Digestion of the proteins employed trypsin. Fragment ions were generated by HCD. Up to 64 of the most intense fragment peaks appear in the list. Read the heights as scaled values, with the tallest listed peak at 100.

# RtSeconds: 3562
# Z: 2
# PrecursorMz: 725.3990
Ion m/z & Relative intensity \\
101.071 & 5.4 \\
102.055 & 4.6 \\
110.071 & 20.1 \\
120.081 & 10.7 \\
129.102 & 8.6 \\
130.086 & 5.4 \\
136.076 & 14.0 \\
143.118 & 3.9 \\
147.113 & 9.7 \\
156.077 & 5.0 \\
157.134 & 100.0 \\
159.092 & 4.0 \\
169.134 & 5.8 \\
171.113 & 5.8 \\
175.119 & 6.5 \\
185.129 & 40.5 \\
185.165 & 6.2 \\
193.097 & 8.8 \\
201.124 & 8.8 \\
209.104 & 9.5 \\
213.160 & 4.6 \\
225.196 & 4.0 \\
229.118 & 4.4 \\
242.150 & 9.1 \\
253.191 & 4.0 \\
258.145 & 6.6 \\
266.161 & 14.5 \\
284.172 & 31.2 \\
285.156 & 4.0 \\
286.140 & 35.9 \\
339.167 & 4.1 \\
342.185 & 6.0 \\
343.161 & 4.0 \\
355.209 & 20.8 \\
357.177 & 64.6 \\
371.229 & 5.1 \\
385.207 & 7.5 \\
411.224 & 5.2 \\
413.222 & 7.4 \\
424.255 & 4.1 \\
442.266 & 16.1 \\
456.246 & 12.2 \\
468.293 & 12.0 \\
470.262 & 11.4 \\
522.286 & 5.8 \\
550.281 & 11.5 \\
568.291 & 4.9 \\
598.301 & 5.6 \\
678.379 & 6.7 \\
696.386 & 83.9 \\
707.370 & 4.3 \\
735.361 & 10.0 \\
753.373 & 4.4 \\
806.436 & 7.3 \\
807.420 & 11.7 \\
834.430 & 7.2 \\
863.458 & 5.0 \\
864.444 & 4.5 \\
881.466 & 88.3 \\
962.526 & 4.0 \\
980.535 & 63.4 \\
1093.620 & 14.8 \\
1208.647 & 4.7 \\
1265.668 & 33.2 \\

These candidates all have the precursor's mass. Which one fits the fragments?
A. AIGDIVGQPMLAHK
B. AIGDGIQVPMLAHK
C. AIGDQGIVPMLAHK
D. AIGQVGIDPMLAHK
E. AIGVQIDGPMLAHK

(A)
Matched b and y ion counts: 14 for A, 11 for B, 11 for C, 9 for D and 9 for E.

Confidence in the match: very high
Assigned peaks:
101.07,imm(Q)
110.07,imm(H)
129.10,y1-H2O
130.09,y1-NH3
143.12,int(IG-CO)
147.11,y1
157.13,a2
171.11,int(IG)
185.13,b2
185.17,int(IV-CO)
201.12,int(DI-CO)
209.10,int(AH)
213.16,int(IV)
229.12,int(DI)
242.15,b3
266.16,y2-H2O
284.17,y2
285.16,int(VGQ)
286.14,int(IGD)
339.17,b4-H2O
342.19,int(PML)
355.21,y3
357.18,b4
385.21,int(GDIV)
413.22,int(PMLA)
442.27,a5
468.29,y4
470.26,b5
550.28,int(PMLAH)
696.39,y6
807.42,y7-NH3
834.43,b9-NH3
864.44,y8-NH3
881.47,y8
980.54,y9
1093.62,y10
1208.65,y11
1265.67,y12